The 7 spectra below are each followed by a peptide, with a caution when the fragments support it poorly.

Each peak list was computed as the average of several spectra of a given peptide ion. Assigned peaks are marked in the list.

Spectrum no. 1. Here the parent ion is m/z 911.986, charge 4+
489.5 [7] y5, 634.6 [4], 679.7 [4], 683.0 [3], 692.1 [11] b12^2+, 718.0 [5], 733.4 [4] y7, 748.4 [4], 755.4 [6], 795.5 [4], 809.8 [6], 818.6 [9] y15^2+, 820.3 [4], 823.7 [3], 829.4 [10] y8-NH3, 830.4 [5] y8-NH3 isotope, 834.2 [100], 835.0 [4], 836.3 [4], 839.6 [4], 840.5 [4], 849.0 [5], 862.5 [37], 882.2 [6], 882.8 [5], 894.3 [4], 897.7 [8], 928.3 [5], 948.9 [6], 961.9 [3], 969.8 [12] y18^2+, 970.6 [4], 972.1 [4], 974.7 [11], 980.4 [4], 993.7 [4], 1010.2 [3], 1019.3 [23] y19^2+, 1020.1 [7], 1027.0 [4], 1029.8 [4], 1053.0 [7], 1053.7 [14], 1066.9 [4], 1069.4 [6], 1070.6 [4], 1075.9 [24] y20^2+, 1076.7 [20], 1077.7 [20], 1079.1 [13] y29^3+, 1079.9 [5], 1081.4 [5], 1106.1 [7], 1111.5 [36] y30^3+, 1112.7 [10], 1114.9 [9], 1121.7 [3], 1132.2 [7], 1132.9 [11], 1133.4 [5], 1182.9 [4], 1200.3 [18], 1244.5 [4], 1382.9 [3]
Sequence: AEIPPC[+57.0215]KEETNLIIVSSKTFAVTRNIEDLAASK, probable, 90%
Mods: carbamidomethylation on C6
Monoisotopic mass: 3643.9131 Da
Matched intensity: 26%

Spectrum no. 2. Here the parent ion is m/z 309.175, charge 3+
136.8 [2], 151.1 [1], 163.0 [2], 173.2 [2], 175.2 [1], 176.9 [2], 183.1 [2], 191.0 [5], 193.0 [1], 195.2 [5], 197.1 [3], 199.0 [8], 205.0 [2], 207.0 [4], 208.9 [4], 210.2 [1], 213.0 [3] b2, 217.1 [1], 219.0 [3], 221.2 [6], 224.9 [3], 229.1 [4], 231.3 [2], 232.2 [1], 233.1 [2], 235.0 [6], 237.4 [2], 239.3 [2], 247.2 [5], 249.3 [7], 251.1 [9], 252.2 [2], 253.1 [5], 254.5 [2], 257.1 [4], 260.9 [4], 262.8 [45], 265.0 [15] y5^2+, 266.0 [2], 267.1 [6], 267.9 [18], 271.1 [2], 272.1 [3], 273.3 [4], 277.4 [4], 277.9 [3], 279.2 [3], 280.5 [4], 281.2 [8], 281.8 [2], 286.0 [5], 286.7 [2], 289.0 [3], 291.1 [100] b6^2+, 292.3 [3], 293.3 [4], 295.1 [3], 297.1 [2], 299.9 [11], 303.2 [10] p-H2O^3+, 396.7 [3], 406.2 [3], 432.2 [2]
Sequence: DPIAPSLGR, probable, 90%
Mods: none
Monoisotopic mass: 924.5029 Da
Matched intensity: 33%

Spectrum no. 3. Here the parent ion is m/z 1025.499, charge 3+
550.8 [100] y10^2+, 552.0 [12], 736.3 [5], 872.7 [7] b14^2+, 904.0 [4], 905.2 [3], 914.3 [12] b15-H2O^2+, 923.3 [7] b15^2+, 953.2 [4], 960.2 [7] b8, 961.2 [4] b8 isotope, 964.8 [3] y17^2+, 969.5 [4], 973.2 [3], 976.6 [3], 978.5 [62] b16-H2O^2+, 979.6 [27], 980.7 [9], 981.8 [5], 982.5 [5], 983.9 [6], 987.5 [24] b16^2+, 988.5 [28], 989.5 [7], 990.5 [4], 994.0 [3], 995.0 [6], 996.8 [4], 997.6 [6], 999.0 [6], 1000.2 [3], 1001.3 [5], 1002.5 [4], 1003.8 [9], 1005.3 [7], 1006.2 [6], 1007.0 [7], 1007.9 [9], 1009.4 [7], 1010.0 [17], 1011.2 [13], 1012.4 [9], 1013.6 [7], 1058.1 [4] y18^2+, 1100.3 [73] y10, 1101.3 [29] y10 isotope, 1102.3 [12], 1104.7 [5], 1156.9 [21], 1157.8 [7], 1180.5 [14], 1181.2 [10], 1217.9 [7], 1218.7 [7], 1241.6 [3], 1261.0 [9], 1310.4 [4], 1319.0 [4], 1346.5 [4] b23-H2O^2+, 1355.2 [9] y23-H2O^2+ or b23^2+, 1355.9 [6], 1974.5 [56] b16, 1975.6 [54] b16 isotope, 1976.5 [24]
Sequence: SLFPESWLWQVEELTEPPNEQGISMK, possible, 60%

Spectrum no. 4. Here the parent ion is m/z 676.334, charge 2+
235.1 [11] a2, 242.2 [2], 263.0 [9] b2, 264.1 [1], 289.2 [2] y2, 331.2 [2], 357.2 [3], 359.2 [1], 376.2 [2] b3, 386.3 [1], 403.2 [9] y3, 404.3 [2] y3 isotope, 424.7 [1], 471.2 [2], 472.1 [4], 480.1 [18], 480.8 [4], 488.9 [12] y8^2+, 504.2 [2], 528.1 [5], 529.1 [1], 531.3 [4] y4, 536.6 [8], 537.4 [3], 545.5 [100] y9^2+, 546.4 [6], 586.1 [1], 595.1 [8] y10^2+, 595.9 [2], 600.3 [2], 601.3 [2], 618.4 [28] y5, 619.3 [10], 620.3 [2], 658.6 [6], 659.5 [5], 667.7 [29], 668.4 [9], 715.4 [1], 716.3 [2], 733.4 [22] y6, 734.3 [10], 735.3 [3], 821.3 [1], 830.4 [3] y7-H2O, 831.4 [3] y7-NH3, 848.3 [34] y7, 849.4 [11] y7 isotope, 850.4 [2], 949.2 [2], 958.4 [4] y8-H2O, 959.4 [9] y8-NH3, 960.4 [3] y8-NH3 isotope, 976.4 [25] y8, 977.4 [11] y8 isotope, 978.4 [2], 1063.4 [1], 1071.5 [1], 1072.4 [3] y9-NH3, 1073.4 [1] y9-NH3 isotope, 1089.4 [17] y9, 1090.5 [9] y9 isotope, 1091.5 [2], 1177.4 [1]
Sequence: YVIQDDSKNNR, confident, 99%
Mods: none
Monoisotopic mass: 1350.6528 Da
Matched intensity: 68%

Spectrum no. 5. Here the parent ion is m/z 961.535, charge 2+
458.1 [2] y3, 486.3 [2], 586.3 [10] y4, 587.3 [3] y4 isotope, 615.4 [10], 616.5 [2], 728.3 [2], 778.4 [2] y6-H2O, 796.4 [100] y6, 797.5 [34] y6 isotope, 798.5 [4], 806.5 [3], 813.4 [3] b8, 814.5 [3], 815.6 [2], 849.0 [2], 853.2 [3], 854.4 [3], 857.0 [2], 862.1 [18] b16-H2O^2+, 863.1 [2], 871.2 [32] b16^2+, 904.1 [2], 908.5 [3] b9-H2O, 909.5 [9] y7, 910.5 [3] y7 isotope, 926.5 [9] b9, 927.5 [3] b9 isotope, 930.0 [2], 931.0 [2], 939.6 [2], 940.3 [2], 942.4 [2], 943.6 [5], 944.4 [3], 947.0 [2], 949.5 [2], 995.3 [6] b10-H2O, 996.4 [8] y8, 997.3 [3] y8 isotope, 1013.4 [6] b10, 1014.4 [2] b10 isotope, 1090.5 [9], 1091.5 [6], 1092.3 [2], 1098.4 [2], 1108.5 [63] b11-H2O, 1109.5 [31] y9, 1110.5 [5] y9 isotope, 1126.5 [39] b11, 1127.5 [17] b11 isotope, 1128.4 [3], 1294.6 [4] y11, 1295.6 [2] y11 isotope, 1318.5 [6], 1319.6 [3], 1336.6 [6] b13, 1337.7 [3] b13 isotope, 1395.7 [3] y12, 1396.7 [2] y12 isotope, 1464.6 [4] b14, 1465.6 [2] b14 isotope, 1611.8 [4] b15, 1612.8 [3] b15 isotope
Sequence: LTQALTGQLSIPIKFEY, confident, 99%
Mods: none
Monoisotopic mass: 1921.0561 Da
Matched intensity: 82%

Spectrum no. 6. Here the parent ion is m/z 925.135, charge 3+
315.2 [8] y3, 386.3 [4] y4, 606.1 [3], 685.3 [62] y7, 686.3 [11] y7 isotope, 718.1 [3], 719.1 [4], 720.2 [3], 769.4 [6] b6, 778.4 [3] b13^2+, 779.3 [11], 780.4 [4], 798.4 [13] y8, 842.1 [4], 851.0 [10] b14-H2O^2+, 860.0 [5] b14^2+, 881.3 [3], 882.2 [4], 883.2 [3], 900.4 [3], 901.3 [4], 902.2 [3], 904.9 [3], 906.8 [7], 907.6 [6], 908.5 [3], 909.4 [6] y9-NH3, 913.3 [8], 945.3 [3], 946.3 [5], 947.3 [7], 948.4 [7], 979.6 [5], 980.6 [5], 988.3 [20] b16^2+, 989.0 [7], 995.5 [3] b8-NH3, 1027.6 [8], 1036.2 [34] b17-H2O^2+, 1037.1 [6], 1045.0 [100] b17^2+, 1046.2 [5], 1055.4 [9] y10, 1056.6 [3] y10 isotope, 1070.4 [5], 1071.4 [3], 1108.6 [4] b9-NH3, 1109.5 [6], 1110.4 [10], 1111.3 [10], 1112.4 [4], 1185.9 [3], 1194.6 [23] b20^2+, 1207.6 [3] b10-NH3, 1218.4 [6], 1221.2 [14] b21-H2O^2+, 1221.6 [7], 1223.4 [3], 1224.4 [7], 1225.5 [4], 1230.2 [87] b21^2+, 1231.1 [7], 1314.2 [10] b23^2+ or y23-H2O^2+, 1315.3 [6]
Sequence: QIEERLQDLVETTYEQLPSDAPAK, probable, 90%
Mods: none
Monoisotopic mass: 2772.3818 Da
Matched intensity: 67%

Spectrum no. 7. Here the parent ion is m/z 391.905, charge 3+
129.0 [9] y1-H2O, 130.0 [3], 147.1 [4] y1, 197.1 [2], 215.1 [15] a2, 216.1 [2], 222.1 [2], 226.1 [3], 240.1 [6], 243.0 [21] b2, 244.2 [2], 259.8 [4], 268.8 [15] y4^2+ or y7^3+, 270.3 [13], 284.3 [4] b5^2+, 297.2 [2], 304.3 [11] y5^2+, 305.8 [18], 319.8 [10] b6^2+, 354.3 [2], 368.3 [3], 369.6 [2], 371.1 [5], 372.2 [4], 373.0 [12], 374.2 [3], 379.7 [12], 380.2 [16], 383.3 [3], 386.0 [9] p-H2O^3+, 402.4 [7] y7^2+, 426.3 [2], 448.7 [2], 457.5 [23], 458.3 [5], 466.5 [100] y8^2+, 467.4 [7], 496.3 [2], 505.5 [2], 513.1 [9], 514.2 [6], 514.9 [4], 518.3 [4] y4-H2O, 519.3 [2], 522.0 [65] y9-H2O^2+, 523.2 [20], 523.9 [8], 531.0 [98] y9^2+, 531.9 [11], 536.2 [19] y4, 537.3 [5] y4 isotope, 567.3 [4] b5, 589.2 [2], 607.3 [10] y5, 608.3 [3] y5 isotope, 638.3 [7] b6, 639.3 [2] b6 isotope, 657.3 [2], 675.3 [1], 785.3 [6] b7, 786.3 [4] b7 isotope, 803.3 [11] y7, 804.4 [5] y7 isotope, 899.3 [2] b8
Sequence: IEKPVAFNKK, confident, 99%
Mods: none
Monoisotopic mass: 1172.6917 Da
Matched intensity: 66%

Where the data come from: In terms of species, the sample is from Gallus gallus. Fragmentation was carried out by CID. The fragment scans are low resolution (about ±0.5 m/z).